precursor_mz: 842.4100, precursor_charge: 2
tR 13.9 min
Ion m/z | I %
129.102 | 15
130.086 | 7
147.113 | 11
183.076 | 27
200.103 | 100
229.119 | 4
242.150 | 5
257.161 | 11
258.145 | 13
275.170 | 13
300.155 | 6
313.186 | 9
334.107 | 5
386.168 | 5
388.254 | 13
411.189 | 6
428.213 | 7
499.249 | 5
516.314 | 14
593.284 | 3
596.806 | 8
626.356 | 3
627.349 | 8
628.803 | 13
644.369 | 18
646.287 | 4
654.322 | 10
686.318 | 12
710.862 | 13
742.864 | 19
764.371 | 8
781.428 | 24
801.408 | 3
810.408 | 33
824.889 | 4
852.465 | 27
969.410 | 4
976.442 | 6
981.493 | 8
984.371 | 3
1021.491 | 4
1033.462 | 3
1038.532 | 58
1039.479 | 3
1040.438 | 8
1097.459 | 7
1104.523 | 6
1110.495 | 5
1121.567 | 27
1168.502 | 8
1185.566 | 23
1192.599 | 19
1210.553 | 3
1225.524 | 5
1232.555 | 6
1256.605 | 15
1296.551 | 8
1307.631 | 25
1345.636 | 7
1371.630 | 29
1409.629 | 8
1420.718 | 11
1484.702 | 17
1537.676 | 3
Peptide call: AQIDAM[Oxidation]GEAHQQLQK (firm, 99%)
Error: +0.5 ppm
Explained intensity: 91%
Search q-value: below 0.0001
Species: Sordaria macrospora
Order not shown by the fragments: A1-Q2, G7-E8
Peak identities:
mz,ion
200.103,b2
1038.532,y9
810.408,precursor-CH4SO 2+
1371.630,y12
183.076,b2-NH3
852.465,y7
1121.567,y10-CH4SO
1307.631,y12-CH4SO
781.428,y6
1185.566,y10
1192.599,y11-CH4SO
742.864,y13 2+
644.369,y5
1484.702,y13
1256.605,y11
129.102,y1-H2O
516.314,y4
710.862,y13-CH4SO 2+
258.145,y2-NH3
275.170,y2
628.803,y11 2+
388.254,y3
686.318,y12 2+
257.161,y2-H2O
147.113,y1
1420.718,y13-CH4SO
654.322,y12-CH4SO 2+
313.186,b3
596.806,y11-CH4SO 2+
1040.438,b10
1296.551,b12
627.349,y5-NH3
1168.502,b11
1409.629,b13
1345.636,b13-CH4SO
428.213,b4
130.086,y1-NH3
1232.555,b12-CH4SO
411.189,b4-NH3
976.442,b10-CH4SO
300.155,int. IDA
334.107,int. DAM[Oxidation]
499.249,b5
242.150,int. QI
229.119,int. ID
1021.491,y9-NH3
646.287,b6
593.284,y10 2+

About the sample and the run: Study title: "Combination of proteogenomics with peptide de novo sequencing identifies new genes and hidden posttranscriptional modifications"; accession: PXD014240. Material from Sordaria macrospora was analysed. Cleavage enzyme: trypsin.